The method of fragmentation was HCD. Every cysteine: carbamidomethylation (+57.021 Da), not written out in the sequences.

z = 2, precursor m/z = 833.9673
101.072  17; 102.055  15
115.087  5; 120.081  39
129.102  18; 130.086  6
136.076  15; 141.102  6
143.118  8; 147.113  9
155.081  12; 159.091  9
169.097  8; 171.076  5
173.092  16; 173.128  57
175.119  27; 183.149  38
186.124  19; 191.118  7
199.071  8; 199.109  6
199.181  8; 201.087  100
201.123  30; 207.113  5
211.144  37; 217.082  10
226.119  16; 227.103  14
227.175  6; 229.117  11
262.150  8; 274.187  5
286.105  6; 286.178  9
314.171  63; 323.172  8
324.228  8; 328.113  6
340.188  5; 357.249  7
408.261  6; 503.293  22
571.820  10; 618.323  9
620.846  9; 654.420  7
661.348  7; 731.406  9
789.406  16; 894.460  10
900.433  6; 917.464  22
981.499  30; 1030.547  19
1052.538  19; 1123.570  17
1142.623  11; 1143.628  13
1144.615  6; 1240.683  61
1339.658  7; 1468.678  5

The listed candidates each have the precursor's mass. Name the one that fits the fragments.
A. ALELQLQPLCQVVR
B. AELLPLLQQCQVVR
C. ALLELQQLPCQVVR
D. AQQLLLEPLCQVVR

Best fit: B
Series b and y, matched ions: 6 for A, 11 for B, 5 for C and 3 for D.

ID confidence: 99%
Fragment ions: 201.09 (b2) | 314.17 (b3) | 1240.68 (y10) | 175.12 (y1) | 917.46 (y7) | 1030.55 (y8) | 101.07 (imm Q) | 789.41 (y6) | 173.09 (a2) | 102.06 (imm E) | 1143.63 (y9) | 620.85 (y10++) | 286.18 (a3) | 324.23 (internal-LLP) | 661.35 (y5) | 900.43 (y7-NH3) | 274.19 (y2)